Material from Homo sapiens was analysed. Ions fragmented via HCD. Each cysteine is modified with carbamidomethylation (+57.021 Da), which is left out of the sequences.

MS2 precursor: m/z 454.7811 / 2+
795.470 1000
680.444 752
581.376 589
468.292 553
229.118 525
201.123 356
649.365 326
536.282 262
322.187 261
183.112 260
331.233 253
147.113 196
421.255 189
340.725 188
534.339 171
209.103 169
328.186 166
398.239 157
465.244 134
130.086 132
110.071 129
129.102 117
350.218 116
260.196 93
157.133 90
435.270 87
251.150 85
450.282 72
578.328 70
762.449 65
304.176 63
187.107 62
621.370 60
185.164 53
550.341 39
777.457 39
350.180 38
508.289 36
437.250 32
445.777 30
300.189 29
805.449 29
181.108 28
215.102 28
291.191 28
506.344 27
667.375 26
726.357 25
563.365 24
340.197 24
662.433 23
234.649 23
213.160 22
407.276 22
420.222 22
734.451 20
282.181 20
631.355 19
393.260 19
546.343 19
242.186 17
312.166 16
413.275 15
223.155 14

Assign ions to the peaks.
110.071 = immonium H, 129.102 = y1-H2O, 130.086 = y1-NH3, 147.113 = y1, 181.108 = internal HA-CO, 185.164 = internal VL-CO, 187.107 = internal DV-CO, 201.123 = a2, 209.103 = internal HA, 213.160 = internal VL, 215.102 = internal DV, 223.155 = internal LH-CO, 229.118 = b2, 234.649 = y4^2, 242.186 = y2-H2O, 251.150 = internal LH, 260.196 = y2, 291.191 = y5^2, 300.189 = a3, 322.187 = internal LHA, 328.186 = b3, 331.233 = y3, 340.725 = y6^2, 350.218 = internal VLH, 398.239 = y7^2, 421.255 = internal VLHA, 435.270 = internal LHAL, 445.777 = p-H2O^2, 450.282 = y4-H2O, 465.244 = internal DVLH, 468.292 = y4, 578.328 = b5, 581.376 = y5, 621.370 = a6, 631.355 = b6-H2O, 649.365 = b6, 680.444 = y6, 734.451 = a7, 762.449 = b7, 777.457 = y7-H2O, 795.470 = y7

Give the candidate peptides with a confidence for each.
LDVLHALK
Probability: 99%

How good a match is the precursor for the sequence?
Against the calculated m/z of 454.7818, the error is -1.6 ppm.

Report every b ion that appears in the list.
b2, b3, b5, b6 and b7.